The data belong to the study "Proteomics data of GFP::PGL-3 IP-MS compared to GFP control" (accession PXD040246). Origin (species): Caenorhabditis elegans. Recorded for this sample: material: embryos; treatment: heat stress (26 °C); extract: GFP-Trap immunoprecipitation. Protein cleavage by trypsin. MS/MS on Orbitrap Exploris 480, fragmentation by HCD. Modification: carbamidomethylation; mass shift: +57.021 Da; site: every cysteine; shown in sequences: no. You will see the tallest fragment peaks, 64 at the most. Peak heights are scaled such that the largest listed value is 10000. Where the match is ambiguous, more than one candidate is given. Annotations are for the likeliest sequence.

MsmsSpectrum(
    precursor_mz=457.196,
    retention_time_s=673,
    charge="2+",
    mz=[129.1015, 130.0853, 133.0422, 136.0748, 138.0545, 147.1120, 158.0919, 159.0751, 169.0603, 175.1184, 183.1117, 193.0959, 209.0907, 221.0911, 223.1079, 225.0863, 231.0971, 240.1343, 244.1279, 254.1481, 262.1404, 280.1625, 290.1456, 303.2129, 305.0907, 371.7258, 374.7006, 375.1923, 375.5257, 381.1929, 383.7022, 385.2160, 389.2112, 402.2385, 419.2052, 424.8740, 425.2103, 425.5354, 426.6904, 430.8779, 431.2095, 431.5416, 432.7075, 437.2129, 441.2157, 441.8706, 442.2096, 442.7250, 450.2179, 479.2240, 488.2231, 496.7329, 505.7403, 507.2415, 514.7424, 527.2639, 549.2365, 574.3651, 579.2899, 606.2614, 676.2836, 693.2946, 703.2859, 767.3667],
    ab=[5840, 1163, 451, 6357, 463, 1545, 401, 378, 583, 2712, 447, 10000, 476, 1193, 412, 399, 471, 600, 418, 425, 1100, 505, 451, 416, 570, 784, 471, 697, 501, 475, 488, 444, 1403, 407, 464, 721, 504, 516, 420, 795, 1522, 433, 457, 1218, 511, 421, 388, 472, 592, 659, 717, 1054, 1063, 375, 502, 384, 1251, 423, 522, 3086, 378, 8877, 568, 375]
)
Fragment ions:
175.1184 y1
290.1456 y2
389.2112 y3
549.2365 y4
606.2614 y5
693.2946 y6
221.0911 b2
158.0919 y1-17
193.0959 a2
305.0907 SGC internal
133.0422 immonium C(cam)
136.0748 immonium Y
Putative peptide: GYSGCVDR - 0.99
Formula: C36H56N12O14S; Calculated mass: 912.3760 Da; Backbone bonds with an ion: 6 of 7; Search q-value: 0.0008; Residues the ladder does not order: G1-Y2